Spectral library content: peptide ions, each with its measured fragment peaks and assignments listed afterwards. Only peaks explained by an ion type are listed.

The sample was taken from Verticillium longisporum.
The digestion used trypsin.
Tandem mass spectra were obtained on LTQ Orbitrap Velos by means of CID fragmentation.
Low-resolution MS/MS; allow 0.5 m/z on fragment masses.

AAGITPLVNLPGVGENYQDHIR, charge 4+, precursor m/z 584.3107
313.16 47 b4
462.53 400 y12^3
475.67 134 b10^2
566.26 84 y9^2
624.45 28 b7
641.23 129 y17^3
674.92 188 y18^3
692.84 999 y12^2
731.48 105 y20^3
806.70 151 y14^2
837.36 155 b9
838.37 52 b9 13C
950.43 84 b10
951.49 29 b10 13C
P(correct): 0.99

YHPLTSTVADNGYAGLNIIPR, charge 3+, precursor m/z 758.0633
272.29 372 y2
385.43 277 y3
612.32 270 b5 or y5
710.41 147 b13^2
725.70 215 y6
737.16 470 y14^2
745.98 453 b14^2
782.54 304 y7
831.06 152 y16^2 or b16^2
853.75 242 y8
881.60 130 y17^2 or b8-H2O
888.08 142 b17^2
944.40 733 b18^2
986.73 208 y19^2
992.37 837 b19-H2O^2
1001.00 999 b19^2
P(correct): 0.99

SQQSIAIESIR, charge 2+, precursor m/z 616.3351
216.12 88 b2
288.28 49 y2
343.89 84 b3
375.38 179 y3
376.32 32 y3 13C
431.27 54 b4
504.44 527 y4
508.86 260 y9^2
526.32 226 b5-H2O
544.28 174 b5
545.20 32 b5 13C
597.29 245 b6-H2O
607.56 382 prec-H2O^2
688.38 999 y6
689.46 59 y6 13C
710.53 109 b7-H2O
728.26 193 b7
801.64 96 y7
840.41 29 b8-NH3
857.59 35 b8
888.63 288 y8
889.71 94 y8 13C
1016.60 473 y9
1017.59 41 y9 13C
P(correct): 0.99

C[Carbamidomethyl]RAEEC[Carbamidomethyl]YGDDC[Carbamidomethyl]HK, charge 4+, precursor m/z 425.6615
136.07 43 Imm-Y
222.72 196 y3^2
259.17 174 b4^2
280.19 310 y4^2
323.64 336 b5^2
352.36 133 y8^3
366.17 299 y6^2
388.33 98 b3
394.80 178 b6-H2O^2
403.88 210 b6^2
444.29 51 y3
447.71 829 y7^2
517.27 268 b4
527.94 999 y8^2
583.41 255 y9-H2O^2
592.39 319 y9^2
646.36 129 b5
731.34 53 y6
806.38 45 b6
P(correct): 0.99